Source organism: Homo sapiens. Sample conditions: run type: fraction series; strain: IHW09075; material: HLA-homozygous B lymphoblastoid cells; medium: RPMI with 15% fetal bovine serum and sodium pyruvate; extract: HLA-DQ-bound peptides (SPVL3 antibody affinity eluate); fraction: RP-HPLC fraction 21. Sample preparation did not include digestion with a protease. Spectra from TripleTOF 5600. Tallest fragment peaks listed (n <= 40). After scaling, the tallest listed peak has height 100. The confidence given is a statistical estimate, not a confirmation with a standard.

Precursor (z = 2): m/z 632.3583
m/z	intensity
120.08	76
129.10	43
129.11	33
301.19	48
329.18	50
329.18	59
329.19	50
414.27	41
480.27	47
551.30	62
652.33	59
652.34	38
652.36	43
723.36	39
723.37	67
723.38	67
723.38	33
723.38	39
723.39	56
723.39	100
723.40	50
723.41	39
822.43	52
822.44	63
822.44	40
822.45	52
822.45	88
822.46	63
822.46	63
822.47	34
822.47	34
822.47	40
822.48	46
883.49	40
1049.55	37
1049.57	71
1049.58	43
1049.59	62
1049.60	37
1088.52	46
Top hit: ITGGIVATAGRFT 99%
PTMs: none
Formula: C56H94N16O17
Monoisotopic mass: 1262.6983 Da
Mass error: +3.0 ppm
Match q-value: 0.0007
From protein: Cytochrome b-245 light chain (CYBA, P13498)
Protein's organism: Homo sapiens
Residues whose order the peaks leave open: I1-T2, G10-T13
Interpreted peaks:
| m/z | ion |
|---|---|
| 480.27 | y4+ |
| 551.30 | y5+ |
| 652.34 | y6+ |
| 723.38 | y7+ |
| 822.45 | y8+ |
| 1049.57 | y11+ |
| 329.18 | b4+ |
| 301.19 | a4+ |
| 120.08 | immonium F |